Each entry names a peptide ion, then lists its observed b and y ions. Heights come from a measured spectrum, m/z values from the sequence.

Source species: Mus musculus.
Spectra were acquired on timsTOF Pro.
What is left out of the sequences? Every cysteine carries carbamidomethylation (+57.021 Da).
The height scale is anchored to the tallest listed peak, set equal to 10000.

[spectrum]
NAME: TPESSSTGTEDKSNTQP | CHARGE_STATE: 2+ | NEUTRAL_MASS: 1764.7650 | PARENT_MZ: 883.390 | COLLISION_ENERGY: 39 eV
#MZ	rel_int	Annotation
328.15	10000	b3
345.18	6455	y3
415.18	7471	b4
502.21	9116	b5
674.35	8735	y6
690.29	2913	b7
747.32	5444	b8
789.37	3418	y7

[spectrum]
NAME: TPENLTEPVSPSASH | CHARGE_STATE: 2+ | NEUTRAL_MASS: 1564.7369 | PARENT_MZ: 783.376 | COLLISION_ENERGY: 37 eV
#MZ	rel_int	Annotation
314.15	5259	y3
328.15	3896	b3
401.18	6104	y4
442.19	4675	b4
498.23	7661	y5
555.28	7856	b5
585.26	4609	y6
656.33	2467	b6
684.33	3896	y7
781.38	3181	y8
785.37	10000	b7
910.43	4155	y9
981.49	3701	b9
1011.47	3767	y10
1068.52	584	b10

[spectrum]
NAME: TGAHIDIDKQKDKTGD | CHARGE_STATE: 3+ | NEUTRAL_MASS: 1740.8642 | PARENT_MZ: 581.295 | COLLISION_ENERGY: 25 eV
#MZ	rel_int	Annotation
367.17	2354	b4
460.25	9019	y8 2+
535.24	883	y5
540.28	7158	b10 2+
595.28	5098	b6
631.81	6860	y11 2+
663.33	7158	y6
708.37	5488	b7
756.89	4805	y13 2+
791.39	980	y7
792.40	10000	y14 2+
820.92	4805	y15 2+
823.39	4019	b8
951.49	2255	b9
1034.51	3333	y9

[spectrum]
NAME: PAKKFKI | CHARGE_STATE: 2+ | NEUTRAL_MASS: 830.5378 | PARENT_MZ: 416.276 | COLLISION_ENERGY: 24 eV
#MZ	rel_int	Annotation
297.19	4055	b3
407.27	6167	y3
425.29	1444	b4
535.36	4333	y4
572.36	3723	b5
663.46	5391	y5
700.45	1945	b6
734.49	10000	y6

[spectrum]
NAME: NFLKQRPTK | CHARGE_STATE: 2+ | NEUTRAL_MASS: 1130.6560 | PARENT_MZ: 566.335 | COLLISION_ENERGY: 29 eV
#MZ	rel_int	Annotation
345.21	7271	y3
375.20	7881	b3
501.31	9243	y4
629.37	10000	y5
631.36	9092	b5
757.47	8940	y6
787.46	7729	b6
870.55	7578	y7

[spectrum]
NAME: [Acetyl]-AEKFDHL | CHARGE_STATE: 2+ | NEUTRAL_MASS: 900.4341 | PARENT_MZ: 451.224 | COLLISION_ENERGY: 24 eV
#MZ	rel_int	Annotation
371.19	3796	b3
384.19	5840	y3
518.26	2482	b4
531.26	8687	y4
633.29	9487	b5
659.35	10000	y5
770.35	3284	b6
788.39	5913	y6